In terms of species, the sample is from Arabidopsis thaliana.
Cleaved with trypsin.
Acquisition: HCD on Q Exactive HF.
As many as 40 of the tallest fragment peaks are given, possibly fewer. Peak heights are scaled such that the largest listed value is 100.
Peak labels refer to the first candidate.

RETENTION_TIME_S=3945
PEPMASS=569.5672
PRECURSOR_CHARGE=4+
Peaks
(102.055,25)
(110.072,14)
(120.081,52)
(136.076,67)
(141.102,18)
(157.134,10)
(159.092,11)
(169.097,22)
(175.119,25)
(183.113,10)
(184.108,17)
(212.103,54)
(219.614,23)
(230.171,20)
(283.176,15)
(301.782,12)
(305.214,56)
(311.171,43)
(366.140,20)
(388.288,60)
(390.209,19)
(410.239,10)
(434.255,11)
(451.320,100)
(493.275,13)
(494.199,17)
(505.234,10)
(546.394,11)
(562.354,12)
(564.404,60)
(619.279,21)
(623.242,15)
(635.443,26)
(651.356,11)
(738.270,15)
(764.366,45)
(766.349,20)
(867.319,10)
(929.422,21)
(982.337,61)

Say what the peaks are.
451.320	y1
564.404	y2
635.443	y3
366.140	b3
494.199	b4
623.242	b5
738.270	b6
867.319	b7
982.337	b8
764.366	b10^2
546.394	y2-H2O
102.055	immonium E
110.072	immonium H
305.214	cleaved tag

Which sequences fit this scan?
(+42.01)-ADHQEDEDLK(+304.21)LALK(+304.21) (99%)

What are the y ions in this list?
y1, y2 and y3.

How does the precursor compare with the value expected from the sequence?
The calculated m/z comes out at 569.5661, for an error of +1.9 ppm.

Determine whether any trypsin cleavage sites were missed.
1, after K10.